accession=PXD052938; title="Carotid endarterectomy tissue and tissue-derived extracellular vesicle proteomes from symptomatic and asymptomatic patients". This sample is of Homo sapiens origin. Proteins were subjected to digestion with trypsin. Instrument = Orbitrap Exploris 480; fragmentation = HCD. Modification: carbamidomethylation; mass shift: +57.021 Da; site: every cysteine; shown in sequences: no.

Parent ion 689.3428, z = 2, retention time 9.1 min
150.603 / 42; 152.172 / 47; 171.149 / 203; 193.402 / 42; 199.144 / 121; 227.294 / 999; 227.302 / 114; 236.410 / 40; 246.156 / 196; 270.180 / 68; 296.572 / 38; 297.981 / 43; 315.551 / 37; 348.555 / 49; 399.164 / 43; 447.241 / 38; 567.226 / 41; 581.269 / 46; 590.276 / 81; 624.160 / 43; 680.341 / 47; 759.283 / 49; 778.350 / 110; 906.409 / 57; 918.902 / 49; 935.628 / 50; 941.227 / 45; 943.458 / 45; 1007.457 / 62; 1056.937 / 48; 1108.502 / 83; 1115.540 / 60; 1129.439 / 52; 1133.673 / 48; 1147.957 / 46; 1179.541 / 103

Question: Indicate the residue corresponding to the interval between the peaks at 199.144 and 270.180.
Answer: A gap of 71.036 fits alanine (A), residue mass 71.037.

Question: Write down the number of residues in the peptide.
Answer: Number of residues: 13.

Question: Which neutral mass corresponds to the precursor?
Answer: 1376.671 Da, from (m/z − 1.00728) × 2.

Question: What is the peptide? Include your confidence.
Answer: VVATTQM[+15.9949]QAADAR
Confidence: near certain

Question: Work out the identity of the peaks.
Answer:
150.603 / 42 n/a; 152.172 / 47 n/a; 171.149 / 203 a2+; 193.402 / 42 n/a; 199.144 / 121 b2+; 227.294 / 999 n/a; 227.302 / 114 n/a; 236.410 / 40 n/a; 246.156 / 196 y2+; 270.180 / 68 b3+; 296.572 / 38 n/a; 297.981 / 43 n/a; 315.551 / 37 n/a; 348.555 / 49 n/a; 399.164 / 43 n/a; 447.241 / 38 n/a; 567.226 / 41 n/a; 581.269 / 46 y11-H2O++; 590.276 / 81 y11++; 624.160 / 43 n/a; 680.341 / 47 parent-H2O++; 759.283 / 49 n/a; 778.350 / 110 y7+; 906.409 / 57 y8+; 918.902 / 49 n/a; 935.628 / 50 n/a; 941.227 / 45 n/a; 943.458 / 45 y9-CH4SO+; 1007.457 / 62 y9+; 1056.937 / 48 n/a; 1108.502 / 83 y10+; 1115.540 / 60 y11-CH4SO+; 1129.439 / 52 n/a; 1133.673 / 48 n/a; 1147.957 / 46 n/a; 1179.541 / 103 y11+

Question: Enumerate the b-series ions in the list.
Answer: b2 and b3.

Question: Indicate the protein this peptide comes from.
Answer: Aminopeptidase N (ANPEP, P15144), residues 206 to 218.

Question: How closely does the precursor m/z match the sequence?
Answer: Calculated m/z: 689.3432; error: -0.6 ppm.